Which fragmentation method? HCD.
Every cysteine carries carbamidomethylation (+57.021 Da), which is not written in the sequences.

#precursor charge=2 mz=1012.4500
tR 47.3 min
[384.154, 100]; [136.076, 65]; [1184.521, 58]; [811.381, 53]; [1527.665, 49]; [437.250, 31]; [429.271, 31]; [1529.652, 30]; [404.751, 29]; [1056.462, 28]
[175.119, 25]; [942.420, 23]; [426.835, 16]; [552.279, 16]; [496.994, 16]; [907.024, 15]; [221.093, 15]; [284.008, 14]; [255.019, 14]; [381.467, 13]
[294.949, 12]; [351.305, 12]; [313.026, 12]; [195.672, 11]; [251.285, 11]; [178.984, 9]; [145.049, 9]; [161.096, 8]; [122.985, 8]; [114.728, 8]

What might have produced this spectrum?
- YGYLSQQQNMMQDYVR: secure

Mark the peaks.
136.076: imm Y, 175.119: y1, 221.093: b2, 384.154: b3, 437.250: y3, 552.279: y4, 811.381: y6, 942.420: y7, 1056.462: y8, 1184.521: y9, 1527.665: y12

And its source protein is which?
Histone-arginine methyltransferase CARM1 (CARM1, Q86X55), residues 153 to 168.

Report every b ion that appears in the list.
b2 and b3.

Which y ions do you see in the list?
y1, y3, y4, y6, y7, y8, y9 and y12.